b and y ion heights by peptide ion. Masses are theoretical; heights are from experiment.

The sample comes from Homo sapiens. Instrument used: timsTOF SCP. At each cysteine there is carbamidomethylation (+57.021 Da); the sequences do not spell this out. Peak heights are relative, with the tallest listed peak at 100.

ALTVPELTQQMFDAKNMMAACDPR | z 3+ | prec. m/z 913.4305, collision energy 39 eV
272.172 100 y2
286.176 38 b3
385.245 33 b4
387.199 54 y3
547.229 14 y4
611.340 19 b6
618.266 33 y5
632.783 37 y11^2
689.304 39 y6
724.424 25 b7
820.344 19 y7
825.472 18 b8
951.385 40 y8
957.410 42 y16^2
1064.476 51 y18^2
1065.427 30 y9
1096.531 23 b20^2
1177.523 20 y20^2
1264.560 24 y11

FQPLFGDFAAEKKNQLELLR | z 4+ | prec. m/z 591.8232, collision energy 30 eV
401.287 52 y3
507.309 46 y8^2
530.330 34 y4
571.356 100 y9^2
635.878 30 y10^2
643.414 30 y5
671.396 62 y11^2
771.472 29 y6
805.388 16 b7
837.962 45 y14^2
866.473 40 y15^2
885.515 47 y7
940.007 87 y16^2
996.549 32 y17^2
1013.610 17 y8

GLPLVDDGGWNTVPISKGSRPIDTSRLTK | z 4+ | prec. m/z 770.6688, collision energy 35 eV
268.166 46 b3
381.250 40 b4
480.318 19 b5
517.346 41 y4
665.875 54 y12^2
705.425 65 y6
767.393 16 b8
773.439 40 y14^2
829.981 41 y15^2
878.507 100 y16^2
928.042 37 y17^2
947.489 39 b19^2
1035.587 45 y19^2
1128.627 29 y20^2

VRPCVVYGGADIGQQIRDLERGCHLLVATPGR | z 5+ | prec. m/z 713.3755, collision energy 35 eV
257.134 48 b4^2
300.677 22 y6^2
306.668 38 b5^2
329.193 42 y3
357.219 76 y7^2
430.241 28 y4
466.245 25 b8^2
494.755 5 b9^2
501.278 26 y5
513.260 87 b4
600.346 47 y6
612.329 100 b5
668.867 39 y12^2
711.397 61 b6
713.430 23 y7
789.930 30 y14^2
826.515 7 y8
874.460 26 b7
925.494 23 y16^2
931.482 19 b8
988.503 15 b9

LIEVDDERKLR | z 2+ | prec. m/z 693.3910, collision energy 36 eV
227.175 74 b2
356.218 79 b3
416.298 71 y3
572.399 100 y4
701.442 60 y5
816.469 42 y6
931.496 37 y7
1030.564 60 y8

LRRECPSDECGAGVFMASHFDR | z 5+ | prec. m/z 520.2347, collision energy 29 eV
270.192 22 b2
331.156 49 y5^2
366.675 55 y6^2
432.195 39 y7^2
437.214 56 y3
450.229 57 b7^2
505.729 29 y8^2
507.743 100 b8^2
555.336 23 b4
572.264 59 b9^2
583.774 36 y10^2
661.305 34 y5
680.790 38 b11^2
732.342 18 y6
744.820 80 b13^2
863.383 35 y7
1010.451 18 y8

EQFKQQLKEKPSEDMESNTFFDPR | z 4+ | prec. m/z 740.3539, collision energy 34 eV
258.108 54 b2
272.172 89 y2
341.171 100 y5^2
387.199 38 y3
405.177 94 b3
534.267 35 y4
681.336 31 y5
736.399 38 b12^2
782.383 38 y6
789.389 25 b6
858.434 39 b14^2
896.426 43 y7
923.954 60 b15^2
983.458 26 y8
988.475 56 b16^2
1031.991 32 b17^2
1089.013 55 b18^2
1112.501 46 y9